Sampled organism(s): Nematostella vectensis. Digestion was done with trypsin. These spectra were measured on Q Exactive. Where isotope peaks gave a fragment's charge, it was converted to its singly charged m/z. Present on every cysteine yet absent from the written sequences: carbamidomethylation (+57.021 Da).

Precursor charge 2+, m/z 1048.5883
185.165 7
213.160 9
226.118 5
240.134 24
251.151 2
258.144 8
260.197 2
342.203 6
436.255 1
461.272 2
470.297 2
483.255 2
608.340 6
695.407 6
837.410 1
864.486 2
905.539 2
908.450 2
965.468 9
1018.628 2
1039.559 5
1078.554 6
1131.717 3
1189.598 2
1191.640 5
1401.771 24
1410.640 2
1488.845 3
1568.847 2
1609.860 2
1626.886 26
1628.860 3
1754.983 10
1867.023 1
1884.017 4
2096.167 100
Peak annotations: y2 +IK at 260.197, y4 +SN at 461.272, y5 +F at 608.340, y7 +ND at 837.410, y8 +A at 908.450, y9 +G at 965.468, y10 +L at 1078.554, y11 +L at 1191.640, y13 +PI at 1401.771, y15 +PQ at 1626.886, y16 +K at 1754.983, y17 +E at 1884.017, b2 +LV at 213.160, b3 +E at 342.203, b4 +K at 470.297, b6 +PQ at 695.407, b8 +PI at 905.539, b9 +L at 1018.628, b10 +L at 1131.717, b14 at 1488.845, y15-NH3 at 1609.860, a2 at 185.165, precursor at 2096.167, internal PQ at 226.118, internal EK-H2O at 240.134, internal EK at 258.144, internal PQPI at 436.255, internal EKPQ at 483.255
Best candidate: LVEKPQPILLGANDFSNIK
Confidence: very strong
Modified residues: none; Elemental formula: C96H158N24O28; Monoisotopic mass: 2095.1677 Da; Precursor mass error: -2.7 ppm; Matched intensity: 94%; Bonds covered: 12 of 18